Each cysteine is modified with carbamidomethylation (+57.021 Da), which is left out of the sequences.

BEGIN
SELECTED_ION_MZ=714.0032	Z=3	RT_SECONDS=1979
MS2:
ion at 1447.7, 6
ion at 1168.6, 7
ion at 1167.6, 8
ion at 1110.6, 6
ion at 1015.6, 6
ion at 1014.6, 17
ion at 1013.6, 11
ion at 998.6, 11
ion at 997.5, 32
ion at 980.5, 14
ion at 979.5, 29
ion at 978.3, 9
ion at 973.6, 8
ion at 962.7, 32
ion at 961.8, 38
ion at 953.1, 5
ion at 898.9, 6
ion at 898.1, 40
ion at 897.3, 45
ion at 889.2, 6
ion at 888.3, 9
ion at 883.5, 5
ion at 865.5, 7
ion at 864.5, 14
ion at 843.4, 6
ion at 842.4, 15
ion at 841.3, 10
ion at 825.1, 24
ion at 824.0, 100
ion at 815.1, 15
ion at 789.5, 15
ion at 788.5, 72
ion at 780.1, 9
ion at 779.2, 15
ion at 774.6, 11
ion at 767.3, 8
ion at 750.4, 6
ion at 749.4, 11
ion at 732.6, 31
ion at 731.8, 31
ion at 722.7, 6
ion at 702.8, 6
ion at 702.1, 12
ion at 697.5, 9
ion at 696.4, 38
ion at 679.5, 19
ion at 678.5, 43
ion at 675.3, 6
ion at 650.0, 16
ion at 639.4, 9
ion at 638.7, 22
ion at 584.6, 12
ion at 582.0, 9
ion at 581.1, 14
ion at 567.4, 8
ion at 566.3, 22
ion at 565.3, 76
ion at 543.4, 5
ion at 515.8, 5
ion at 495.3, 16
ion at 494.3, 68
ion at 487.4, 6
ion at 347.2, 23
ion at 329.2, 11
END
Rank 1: KAIN[Deamidated]DGLEMGMDDAIAFEAK [fairly confident]
Modified residues: deamidation on N4 | Molecular formula: C91H146N22O33S2 | Calculated mass: 2138.9864 Da | Error: +0.6 ppm | Intensity explained: 72% | Observed mass: 2138.988 Da
What each peak is: 347.2 [y3], 494.3 [y4], 565.3 [y5], 678.5 [y6], 749.4 [y7], 864.5 [y8], 979.5 [y9], 1110.6 [y10], 1167.6 [y11], 584.6 [y11^2], 650.0 [y12^2], 543.4 [b5], 842.4 [b8], 973.6 [b9], 487.4 [b9^2], 515.8 [b10^2], 581.1 [b11^2], 638.7 [b12^2], 696.4 [b13^2], 731.8 [b14^2], 788.5 [b15^2], 824.0 [b16^2], 897.3 [b17^2], 961.8 [b18^2], 997.5 [b19^2], 329.2 [y3-H2O], 815.1 [b16-H2O^2], 888.3 [b17-H2O^2], 953.1 [b18-H2O^2], 495.3 [y4 iso1], 566.3 [y5 iso1], 679.5 [y6 iso1], 750.4 [y7 iso1], 843.4 [b8 iso1], 865.5 [y8 iso1], 980.5 [y9 iso1], 1168.6 [y11 iso1]

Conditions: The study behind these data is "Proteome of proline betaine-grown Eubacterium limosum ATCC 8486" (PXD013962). Derived from Eubacterium limosum. Sample details: strain: ATCC 8486; material: cells; medium: defined medium with 50 mM proline betaine; treatment: growth substrate proline betaine. Enzyme: trypsin. For these measurements the instrument was Orbitrap Fusion. Fragment tolerance: 0.5 m/z.